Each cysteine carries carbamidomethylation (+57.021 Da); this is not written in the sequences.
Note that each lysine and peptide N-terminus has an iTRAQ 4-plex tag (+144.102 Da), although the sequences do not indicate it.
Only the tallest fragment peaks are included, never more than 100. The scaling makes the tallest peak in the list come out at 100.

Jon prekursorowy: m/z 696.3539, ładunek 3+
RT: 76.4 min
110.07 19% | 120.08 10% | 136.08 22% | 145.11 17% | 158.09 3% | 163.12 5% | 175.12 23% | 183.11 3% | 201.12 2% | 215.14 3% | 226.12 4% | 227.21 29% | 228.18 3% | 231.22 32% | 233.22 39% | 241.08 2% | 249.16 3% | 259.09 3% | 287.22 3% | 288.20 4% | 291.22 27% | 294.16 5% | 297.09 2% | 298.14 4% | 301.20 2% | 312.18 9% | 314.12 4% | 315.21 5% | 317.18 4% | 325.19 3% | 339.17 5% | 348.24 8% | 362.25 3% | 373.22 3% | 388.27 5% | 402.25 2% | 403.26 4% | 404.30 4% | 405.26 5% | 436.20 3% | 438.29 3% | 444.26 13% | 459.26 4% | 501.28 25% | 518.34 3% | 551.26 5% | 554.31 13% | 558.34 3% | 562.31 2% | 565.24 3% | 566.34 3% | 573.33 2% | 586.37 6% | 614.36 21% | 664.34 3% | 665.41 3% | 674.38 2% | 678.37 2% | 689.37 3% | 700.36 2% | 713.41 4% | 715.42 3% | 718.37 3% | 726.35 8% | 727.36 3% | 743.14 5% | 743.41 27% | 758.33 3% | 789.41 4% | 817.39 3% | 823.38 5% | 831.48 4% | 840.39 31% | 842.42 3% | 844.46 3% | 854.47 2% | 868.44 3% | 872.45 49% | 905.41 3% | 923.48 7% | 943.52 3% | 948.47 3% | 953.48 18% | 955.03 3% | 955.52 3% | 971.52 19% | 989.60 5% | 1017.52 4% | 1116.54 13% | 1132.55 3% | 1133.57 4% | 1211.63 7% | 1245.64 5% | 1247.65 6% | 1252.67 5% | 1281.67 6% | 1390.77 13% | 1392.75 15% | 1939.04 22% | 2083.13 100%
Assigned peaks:
Imm-H 110.07
Imm-Y 136.08
intact tag 145.11
y1-NH3 158.09
y1 175.12
a2 287.22
y2 312.18
b2 315.21
b3 444.26
b4 501.28
y4 554.31
a5 586.37
b5 614.36
y6 726.35
b6 743.41
y7-NH3 823.38
y7 840.39
a7 844.46
b7 872.45
a8 943.52
y8 953.48
b8 971.52
y9 1116.54
Rank 1: GIEGIEEVYINGDLEHR
Estimated probability: 99%
Modified residues: only the fixed ones
Explained intensity: 40%
Backbone bonds with an ion: 13 of 16
Order not fixed by the main ion series: G1-I2, G12-D13, L14-E15

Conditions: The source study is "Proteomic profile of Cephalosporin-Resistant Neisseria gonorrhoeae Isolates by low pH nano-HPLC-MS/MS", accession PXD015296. The sample under study is from Neisseria gonorrhoeae. Recorded for this sample: material: cells; medium: GC agar; time: 20 h growth; extract: whole-cell lysate, tryptic peptides; itraq channels: reference strain ATCC 49226 (114) and three cephalosporin-resistant clinical isolates (115, 116, 117). Proteins were subjected to digestion with trypsin. The experiment used Q Exactive as its mass spectrometer.